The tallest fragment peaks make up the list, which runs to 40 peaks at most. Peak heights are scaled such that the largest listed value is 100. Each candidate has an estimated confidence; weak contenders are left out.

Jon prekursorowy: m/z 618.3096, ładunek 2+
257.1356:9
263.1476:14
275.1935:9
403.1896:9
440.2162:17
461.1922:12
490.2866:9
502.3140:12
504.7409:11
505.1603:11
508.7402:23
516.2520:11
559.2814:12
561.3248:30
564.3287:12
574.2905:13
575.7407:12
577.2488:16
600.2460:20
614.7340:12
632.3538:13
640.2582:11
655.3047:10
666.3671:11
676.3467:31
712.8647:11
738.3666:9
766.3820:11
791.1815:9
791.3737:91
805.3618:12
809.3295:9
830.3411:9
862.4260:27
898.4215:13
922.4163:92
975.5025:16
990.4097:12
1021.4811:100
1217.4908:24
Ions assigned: 561.3248 [y4]; 676.3467 [y5 +D]; 791.3737 [y6 +N(deam)]; 922.4163 [y7 +M]; 1021.4811 [y8 +V]
Possible peptides:
1. TIVMN(deam)DC(cam)IIR (confidence 99%)
Modifications: deamidation on N5 and carbamidomethylation on C7
Formula: C51H90N14O17S2
Calculated monoisotopic mass: 1234.6050 Da
Mass error: -0.3 ppm
Matched intensity: 43%
Backbone bonds with an ion: 5 of 9
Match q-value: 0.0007
Organism: Homo sapiens
Order taken from the database: T1-I2, C7-R10

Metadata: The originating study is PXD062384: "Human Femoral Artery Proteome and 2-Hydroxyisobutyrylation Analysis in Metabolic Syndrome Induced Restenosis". Taxon: Homo sapiens. Proteins were digested with trypsin. Acquisition was done on timsTOF Pro. These are deconvoluted peaks, so an ion of higher charge, the precursor included, can appear at its 1+ m/z.